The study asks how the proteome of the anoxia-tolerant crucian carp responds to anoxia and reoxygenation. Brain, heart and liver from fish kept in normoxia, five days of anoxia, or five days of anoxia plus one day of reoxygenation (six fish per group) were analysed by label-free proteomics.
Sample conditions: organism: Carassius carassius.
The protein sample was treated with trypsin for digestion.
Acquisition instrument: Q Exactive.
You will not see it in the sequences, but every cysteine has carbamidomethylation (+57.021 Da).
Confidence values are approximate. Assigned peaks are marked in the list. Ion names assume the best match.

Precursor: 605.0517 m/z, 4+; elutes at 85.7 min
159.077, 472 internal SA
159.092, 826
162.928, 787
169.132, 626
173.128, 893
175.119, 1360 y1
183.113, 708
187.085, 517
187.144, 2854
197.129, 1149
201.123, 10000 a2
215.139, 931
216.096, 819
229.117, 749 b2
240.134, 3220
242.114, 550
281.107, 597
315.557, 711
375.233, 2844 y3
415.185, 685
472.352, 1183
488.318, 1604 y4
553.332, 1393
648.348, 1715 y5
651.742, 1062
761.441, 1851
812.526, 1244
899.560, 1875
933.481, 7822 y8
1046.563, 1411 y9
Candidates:
1) DLDSAEKEEPEKLGDICISLR: 90%
Mods: only the fixed ones; Precursor mass error: -0.6 ppm; Intensity explained: 53%; Bond coverage: 7 of 20; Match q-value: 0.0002